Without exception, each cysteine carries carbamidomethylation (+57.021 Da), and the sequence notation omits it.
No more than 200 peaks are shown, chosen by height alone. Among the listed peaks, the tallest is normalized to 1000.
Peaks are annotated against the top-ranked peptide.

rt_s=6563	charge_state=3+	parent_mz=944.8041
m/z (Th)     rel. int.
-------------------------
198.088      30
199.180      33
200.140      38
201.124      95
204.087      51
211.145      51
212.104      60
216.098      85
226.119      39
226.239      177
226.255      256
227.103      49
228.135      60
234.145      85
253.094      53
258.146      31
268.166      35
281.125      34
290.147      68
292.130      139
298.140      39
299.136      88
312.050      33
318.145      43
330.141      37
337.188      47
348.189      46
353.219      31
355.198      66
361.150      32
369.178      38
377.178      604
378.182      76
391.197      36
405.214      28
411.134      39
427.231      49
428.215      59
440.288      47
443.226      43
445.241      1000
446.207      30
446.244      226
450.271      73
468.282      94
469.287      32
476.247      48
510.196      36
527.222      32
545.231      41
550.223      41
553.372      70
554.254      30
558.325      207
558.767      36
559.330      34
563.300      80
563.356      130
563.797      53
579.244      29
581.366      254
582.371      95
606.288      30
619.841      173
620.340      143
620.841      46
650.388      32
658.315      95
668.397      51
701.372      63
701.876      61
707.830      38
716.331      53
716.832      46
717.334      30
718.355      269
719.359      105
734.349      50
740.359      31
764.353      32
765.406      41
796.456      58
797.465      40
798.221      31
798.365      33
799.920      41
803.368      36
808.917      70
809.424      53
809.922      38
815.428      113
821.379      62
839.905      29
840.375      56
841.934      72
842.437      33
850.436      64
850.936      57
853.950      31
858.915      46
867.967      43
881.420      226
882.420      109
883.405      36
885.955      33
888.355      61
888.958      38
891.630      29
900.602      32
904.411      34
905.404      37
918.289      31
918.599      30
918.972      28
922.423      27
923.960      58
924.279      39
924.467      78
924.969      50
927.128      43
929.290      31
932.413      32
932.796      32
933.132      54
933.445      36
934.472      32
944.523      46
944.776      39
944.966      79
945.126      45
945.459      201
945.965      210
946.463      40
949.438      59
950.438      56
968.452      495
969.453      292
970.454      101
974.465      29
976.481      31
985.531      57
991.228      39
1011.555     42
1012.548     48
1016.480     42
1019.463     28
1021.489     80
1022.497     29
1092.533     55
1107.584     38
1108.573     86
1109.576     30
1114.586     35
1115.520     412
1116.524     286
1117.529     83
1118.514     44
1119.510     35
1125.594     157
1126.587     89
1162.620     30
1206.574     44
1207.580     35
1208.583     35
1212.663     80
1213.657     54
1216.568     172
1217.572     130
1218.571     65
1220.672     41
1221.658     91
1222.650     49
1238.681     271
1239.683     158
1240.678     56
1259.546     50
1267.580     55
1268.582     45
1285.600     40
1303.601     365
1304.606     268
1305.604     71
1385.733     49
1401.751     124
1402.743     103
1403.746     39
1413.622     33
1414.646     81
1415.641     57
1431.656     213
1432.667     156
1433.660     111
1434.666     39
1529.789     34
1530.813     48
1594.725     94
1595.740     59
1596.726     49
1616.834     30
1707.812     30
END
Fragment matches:
  198.088 internal SQ-H2O
  200.140 internal NL-CO
  201.124 internal LS
  211.145 internal PL
  212.104 internal PN
  216.098 internal SQ
  228.135 internal NL
  234.145 y2
  268.166 b3
  281.125 internal PNS-H2O
  292.130 internal YQ
  299.136 internal PNS
  330.141 internal SQN
  337.188 b4-H2O
  348.189 y3
  355.198 b4
  391.197 internal NLY
  405.214 internal LYQ
  411.134 internal SYC
  427.231 y4-H2O
  428.215 y4-NH3
  440.288 a5
  443.226 internal SQNL
  445.241 y4
  446.244 y4 isotope
  450.271 b5-H2O
  468.282 b5
  469.287 b5 isotope
  553.372 a6
  558.325 y5
  559.330 y5 isotope
  563.356 b6-H2O
  581.366 b6
  582.371 b6 isotope
  650.388 b7-H2O
  668.397 b7
  716.331 y12 2+
  716.832 y12 2+ isotope
  717.334 y12 2+ 2nd isotope
  718.355 y6
  719.359 y6 isotope
  796.456 b8
  797.465 b8 isotope
  881.420 y7
  882.420 y7 isotope
  968.452 y8
  969.453 y8 isotope
  970.454 y8 2nd isotope
  1011.555 b10
  1107.584 b11-H2O
  1108.573 b11-NH3
  1109.576 b11-NH3 isotope
  1115.520 y9
  1116.524 y9 isotope
  1117.529 y9 2nd isotope
  1125.594 b11
  1216.568 y10
  1217.572 y10 isotope
  1218.571 y10 2nd isotope
  1220.672 b12-H2O
  1221.658 b12-NH3
  1238.681 b12
  1239.683 b12 isotope
  1240.678 b12 2nd isotope
  1285.600 y11-H2O
  1303.601 y11
  1304.606 y11 isotope
  1305.604 y11 2nd isotope
  1401.751 b13
  1402.743 b13 isotope
  1403.746 b13 2nd isotope
  1431.656 y12
  1432.667 y12 isotope
  1433.660 y12 2nd isotope
  1434.666 y12 3rd isotope
  1529.789 b14
  1594.725 y13
  1595.740 y13 isotope
  1616.834 b15
  1707.812 y14
Assignment: GPLSLISQSQNLYQSTFSYCLPNSK - secure, 99%
Elemental formula: C125H194N32O41S
Error: +3.7 ppm
Intensity explained: 57%
Cleavages seen: 20 of 24
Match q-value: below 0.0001
Measured neutral mass: 2831.390 Da
Residues whose order the peaks leave open: G1-L3, S9-Q10, S24-K25

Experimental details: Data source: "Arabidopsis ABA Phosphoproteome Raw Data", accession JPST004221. Species of origin: Arabidopsis thaliana. Phosphopeptides enriched by HAMMOC (hydroxy acid-modified metal oxide chromatography); label-free quantification by data-dependent acquisition on a Q Exactive. Recorded for this sample: strain: Col-0; genotype: wild type; material: shoot; treatment: abscisic acid (ABA); dose: 50 µM; time: 90 min; extract: phosphopeptide enrichment (HAMMOC). The peptides result from digestion with trypsin. Acquisition: HCD on Q Exactive.